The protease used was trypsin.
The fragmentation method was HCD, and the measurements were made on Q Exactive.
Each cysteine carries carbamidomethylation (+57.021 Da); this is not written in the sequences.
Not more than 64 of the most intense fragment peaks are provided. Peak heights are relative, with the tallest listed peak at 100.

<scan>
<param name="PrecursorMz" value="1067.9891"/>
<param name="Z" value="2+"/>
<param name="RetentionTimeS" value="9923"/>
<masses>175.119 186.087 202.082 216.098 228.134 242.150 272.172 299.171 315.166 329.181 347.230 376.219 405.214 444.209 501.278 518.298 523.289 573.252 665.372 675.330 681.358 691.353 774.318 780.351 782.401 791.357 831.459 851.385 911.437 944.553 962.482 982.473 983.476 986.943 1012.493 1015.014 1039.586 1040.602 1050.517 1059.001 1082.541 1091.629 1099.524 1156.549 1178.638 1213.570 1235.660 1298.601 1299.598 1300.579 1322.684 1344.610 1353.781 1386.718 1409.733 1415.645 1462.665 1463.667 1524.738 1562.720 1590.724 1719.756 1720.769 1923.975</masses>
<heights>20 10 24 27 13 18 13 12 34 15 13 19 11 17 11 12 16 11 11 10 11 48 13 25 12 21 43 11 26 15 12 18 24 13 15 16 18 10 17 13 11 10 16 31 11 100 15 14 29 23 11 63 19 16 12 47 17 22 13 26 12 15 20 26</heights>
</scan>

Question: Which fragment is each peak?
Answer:
y4 376.219
y5 523.289
y7 681.358
y8 782.401
y10 1012.493
y11 1099.524
y12 1156.549
y13 1213.570
y14 1344.610
y15 1415.645
y16 1562.720
b2 216.098
b3 329.181
b4 444.209
b5 573.252
b7 791.357
internal GGS 202.082

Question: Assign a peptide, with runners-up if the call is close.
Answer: TNLDEFAMGGSTETSAFGATK
Certainty: 90%

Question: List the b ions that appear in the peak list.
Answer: b2, b3, b4, b5 and b7.